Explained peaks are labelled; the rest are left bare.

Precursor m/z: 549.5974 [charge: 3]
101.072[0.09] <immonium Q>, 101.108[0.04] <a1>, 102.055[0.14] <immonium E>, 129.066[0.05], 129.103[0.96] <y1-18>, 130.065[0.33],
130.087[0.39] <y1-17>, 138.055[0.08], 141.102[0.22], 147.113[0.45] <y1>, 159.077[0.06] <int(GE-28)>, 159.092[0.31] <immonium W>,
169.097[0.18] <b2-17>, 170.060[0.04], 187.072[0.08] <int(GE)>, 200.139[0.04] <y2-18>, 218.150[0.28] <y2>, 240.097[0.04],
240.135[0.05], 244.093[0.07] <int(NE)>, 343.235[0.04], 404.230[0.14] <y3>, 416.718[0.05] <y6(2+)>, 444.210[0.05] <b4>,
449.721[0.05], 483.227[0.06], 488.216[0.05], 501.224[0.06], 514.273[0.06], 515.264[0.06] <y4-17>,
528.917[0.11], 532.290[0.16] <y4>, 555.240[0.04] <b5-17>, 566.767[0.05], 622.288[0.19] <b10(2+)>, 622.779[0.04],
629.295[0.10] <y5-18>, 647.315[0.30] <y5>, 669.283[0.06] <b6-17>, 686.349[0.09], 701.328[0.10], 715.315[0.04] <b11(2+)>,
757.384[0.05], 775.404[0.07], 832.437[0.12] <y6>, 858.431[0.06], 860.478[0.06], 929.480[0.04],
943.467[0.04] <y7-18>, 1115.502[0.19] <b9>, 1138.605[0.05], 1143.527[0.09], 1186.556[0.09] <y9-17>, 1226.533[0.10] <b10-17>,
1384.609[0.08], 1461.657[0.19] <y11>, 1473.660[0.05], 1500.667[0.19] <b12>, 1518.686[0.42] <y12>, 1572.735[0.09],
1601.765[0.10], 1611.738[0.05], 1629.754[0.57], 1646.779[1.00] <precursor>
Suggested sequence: KGEEQNEK(+57.02)DQWAK
Confidence in the match: 75%

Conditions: Sample source (organism): Trypanosoma brucei. Conditions of this sample: material: cells; time: bloodstream form. The protease here was trypsin. For these measurements the instrument was Q Exactive. Peaks come from MaxQuant's processed lists, in which most multiply charged fragments are given as 1+.